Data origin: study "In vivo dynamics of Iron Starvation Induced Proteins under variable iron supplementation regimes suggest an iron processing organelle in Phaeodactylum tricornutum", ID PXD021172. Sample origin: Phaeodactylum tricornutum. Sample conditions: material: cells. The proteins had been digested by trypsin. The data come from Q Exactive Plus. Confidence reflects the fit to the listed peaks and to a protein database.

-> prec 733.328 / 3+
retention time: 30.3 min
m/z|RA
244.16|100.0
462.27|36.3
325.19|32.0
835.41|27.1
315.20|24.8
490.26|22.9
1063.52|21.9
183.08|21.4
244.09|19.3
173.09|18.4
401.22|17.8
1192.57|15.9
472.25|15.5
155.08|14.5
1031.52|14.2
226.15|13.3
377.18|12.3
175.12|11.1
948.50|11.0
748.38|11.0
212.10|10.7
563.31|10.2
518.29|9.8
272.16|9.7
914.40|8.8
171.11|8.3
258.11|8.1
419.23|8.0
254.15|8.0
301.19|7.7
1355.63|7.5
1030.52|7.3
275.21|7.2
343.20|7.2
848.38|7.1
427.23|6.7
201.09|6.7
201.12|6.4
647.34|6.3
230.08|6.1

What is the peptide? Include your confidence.
EAGIDQDNYEDLSTENEKK, 99%

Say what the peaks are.
173.09 a2, 183.08 b2-H2O, 201.09 b2, 258.11 b3, 275.21 y2, 518.29 y4, 647.34 y5, 748.38 y6, 835.41 y7, 848.38 y14-NH3^2+, 914.40 y15^2+, 948.50 y8, 1063.52 y9, 1192.57 y10, 1355.63 y11

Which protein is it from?
aspartate--tRNA ligase (PTTT1_LOCUS7921, A0A8J9TF93), residues 435 to 453.

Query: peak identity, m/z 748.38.
m/z 748.38 is due to y6, that is, the last 6 residues (TENEKK), charge 1+.

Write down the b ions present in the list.
b2 and b3.

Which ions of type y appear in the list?
y2, y4, y5, y6, y7, y8, y9, y10, y11 and y15.